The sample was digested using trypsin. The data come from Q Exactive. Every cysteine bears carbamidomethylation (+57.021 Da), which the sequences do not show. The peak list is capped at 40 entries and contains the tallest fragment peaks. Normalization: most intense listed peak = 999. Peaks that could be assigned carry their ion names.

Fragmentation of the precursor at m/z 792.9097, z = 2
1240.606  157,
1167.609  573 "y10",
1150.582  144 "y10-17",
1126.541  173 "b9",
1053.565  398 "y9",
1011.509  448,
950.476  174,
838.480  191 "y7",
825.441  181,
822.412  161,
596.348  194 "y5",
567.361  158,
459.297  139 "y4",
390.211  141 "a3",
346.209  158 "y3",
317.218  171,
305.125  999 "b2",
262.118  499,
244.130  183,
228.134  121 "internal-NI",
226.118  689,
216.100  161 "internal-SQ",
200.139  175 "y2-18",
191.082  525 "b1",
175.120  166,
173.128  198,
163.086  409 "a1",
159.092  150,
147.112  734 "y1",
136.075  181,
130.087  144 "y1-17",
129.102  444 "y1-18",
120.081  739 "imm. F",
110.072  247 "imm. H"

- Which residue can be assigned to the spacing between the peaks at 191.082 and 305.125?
  Observed 114.043, residue mass 114.043, matched to asparagine (N).

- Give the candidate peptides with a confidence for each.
  [+43.0058]-FNINSQLEHLQAK (85%)

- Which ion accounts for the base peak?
  The ion b2 accounts for m/z 305.125: the first 2 residues (FN), charge 1+.

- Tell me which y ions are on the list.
  y1, y3, y4, y5, y7, y9 and y10.

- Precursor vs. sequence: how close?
  Calc. m/z 792.9101, error -0.5 ppm.